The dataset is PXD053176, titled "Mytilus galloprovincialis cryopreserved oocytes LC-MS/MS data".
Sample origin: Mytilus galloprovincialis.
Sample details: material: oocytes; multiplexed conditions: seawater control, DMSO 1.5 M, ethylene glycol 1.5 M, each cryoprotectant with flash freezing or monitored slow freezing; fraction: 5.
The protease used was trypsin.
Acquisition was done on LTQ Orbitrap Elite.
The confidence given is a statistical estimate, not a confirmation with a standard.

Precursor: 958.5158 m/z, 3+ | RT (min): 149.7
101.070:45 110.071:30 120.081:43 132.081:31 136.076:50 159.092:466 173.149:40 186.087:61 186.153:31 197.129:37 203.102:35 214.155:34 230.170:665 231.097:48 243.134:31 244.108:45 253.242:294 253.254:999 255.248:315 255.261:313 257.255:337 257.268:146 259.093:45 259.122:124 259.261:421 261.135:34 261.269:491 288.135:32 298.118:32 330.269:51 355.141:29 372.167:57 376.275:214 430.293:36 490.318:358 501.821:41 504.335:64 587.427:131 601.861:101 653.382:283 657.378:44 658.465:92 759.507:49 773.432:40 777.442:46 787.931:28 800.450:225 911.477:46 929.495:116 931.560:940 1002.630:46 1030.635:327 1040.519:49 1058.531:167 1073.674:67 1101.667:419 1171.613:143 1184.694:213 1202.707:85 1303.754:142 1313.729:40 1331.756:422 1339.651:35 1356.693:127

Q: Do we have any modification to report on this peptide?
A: Yes. To report: a TMT 6/10/11-plex tag on the N-terminus, a TMT 6/10/11-plex tag on K1 and a TMT 6/10/11-plex tag on K19.

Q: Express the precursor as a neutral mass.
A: It comes to 2872.526 Da, via (m/z − 1.00728) × 3.

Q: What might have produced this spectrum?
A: (+229.16)-K(+229.16)ATGDVATEWGQLEEFYNK(+229.16) [confident]

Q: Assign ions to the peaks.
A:
101.070 → imm Q
120.081 → imm F
136.076 → imm Y
159.092 → imm W
186.087 → internal GQ
203.102 → internal TE-CO
230.170 → intact tag
231.097 → internal TE
243.134 → internal LE
244.108 → internal WG
259.093 → internal EE
372.167 → internal WGQ
376.275 → y1
490.318 → y2
587.427 → b1
601.861 → b8++
653.382 → y3
657.378 → b9-H2O++
658.465 → b2
759.507 → b3
787.931 → b11++
800.450 → y4
911.477 → y5-H2O
929.495 → y5
931.560 → b5
1002.630 → a6
1030.635 → b6
1040.519 → y6-H2O
1058.531 → y6
1073.674 → a7
1101.667 → b7
1171.613 → y7
1184.694 → b8-H2O
1202.707 → b8
1303.754 → a9
1331.756 → b9
1356.693 → y9

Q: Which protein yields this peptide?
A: 26S proteasome non-ATPase regulatory subunit 13 (MGAL_10B048711, A0A8B6FUG8), residues 15 to 33.

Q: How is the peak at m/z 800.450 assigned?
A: m/z 800.450 is y4: the last 4 residues (FYNK), charge 1+.